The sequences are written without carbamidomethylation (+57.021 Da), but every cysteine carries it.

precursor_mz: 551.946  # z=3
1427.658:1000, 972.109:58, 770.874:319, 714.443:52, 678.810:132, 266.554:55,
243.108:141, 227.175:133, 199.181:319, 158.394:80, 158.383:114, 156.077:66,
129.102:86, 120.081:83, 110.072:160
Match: ILAEEIERAWAESH 90%
PTMs: none
Calculated monoisotopic mass: 1652.8158 Da
Measured neutral mass: 1652.816 Da
Interpreted peaks: 1427.658 -> y12; 770.874 -> y13 2+; 199.181 -> a2; 110.072 -> Imm-H; 243.108 -> y2; 227.175 -> b2; 678.810 -> y11 2+; 156.077 -> y1

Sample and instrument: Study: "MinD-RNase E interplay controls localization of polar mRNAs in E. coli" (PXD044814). Species sampled: Escherichia coli. Sample conditions: strain: chi1488 (minicell-producing); material: minicells (cell poles); extract: anti-GFP pull-down of MS2-GFP-bound RNA, on-bead tryptic digest. The peptides come from proteins digested with trypsin. Tandem mass spectra were obtained on Q Exactive Plus. Fragment m/z values are singly charged equivalents where a charge could be assigned, and as recorded otherwise.